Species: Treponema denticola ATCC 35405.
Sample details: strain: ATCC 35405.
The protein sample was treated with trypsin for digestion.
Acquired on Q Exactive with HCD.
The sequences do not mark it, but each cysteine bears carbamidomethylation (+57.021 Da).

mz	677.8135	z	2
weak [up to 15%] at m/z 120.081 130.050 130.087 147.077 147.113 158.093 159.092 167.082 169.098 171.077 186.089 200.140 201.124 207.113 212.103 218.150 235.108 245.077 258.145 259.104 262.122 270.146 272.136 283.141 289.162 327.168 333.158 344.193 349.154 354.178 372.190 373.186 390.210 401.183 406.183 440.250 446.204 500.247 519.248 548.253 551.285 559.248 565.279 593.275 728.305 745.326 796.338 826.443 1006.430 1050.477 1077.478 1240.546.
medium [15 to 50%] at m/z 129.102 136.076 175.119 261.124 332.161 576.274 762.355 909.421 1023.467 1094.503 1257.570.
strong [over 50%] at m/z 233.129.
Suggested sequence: PYANFWGETNR [0.99]
Chemical formula: C62H83N17O18
Intensity explained: 70%
Bonds covered: 10 of 10
Protein: Major outer sheath protein (TDE_0405, F7IWF6)
Protein positions: 462-472
Peak identities: y1 175.119 | y2 289.162 | y3 390.210 | y4 519.248 | y5 576.274 | y6 762.355 | y7 909.421 | y8 1023.467 | y9 1094.503 | y10 1257.570 | b2 261.124 | b3 332.161 | b4 446.204 | b5 593.275 | y1-NH3 158.093 | y2-NH3 272.136 | y3-NH3 373.186 | y5-NH3 559.248 | y6-NH3 745.326 | y8-NH3 1006.430 | y9-NH3 1077.478 | y10-NH3 1240.546 | a2 233.129 | a5 565.279 | AN internal 186.089 | YA-CO internal 207.113 | YA internal 235.108 | ANF internal 333.158 | immonium F 120.081 | immonium Y 136.076 | immonium W 159.092